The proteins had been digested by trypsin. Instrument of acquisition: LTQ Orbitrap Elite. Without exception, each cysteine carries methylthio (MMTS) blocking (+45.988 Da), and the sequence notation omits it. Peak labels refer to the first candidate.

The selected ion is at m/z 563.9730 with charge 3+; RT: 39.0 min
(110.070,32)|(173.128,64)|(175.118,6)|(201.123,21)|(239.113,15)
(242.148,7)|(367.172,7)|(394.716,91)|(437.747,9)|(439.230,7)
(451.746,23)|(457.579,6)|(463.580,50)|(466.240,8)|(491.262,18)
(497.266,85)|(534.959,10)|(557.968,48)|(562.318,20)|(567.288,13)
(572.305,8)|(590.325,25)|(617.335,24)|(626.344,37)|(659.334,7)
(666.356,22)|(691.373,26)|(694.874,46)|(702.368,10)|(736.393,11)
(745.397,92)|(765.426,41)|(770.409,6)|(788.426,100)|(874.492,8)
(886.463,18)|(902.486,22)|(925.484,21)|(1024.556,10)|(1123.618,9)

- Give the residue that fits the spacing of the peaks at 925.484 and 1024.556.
  The gap is 99.072, which matches valine (V), residue mass 99.068.

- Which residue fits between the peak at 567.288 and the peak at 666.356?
  Subtraction gives 99.068, which matches the residue mass of valine (V) (99.068).

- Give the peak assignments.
  175.12 (y1 +R), 590.33 (y5), 691.37 (y6 +T), 788.43 (y7 +P), 394.72 (y7^2+), 925.48 (y8 +H), 1024.56 (y9 +V), 1123.62 (y10 +V), 562.32 (y10^2+), 626.34 (y11^2+ +Q), 694.87 (y12^2+ +H), 745.40 (y13^2+ +T), 497.27 (y13^3+), 534.96 (y14^3+ +I), 201.12 (b2 +SI), 439.23 (b4 +TH), 567.29 (b5 +Q), 666.36 (b6 +V), 765.43 (b7 +V), 902.49 (b8 +H), 451.75 (b8^2+), 770.41 (y7-18), 617.34 (y11-18^2+), 736.39 (y13-18^2+), 491.26 (b9-18^2+), 173.13 (a2), 874.49 (a8), 557.97 (parent-18^3+), 239.11 (internal-TH), 367.17 (internal-THQ), 466.24 (internal-THQV), 110.07 (imm H)

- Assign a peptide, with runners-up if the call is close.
  SITHQVVHPTTQSVR
Est. probability: 99%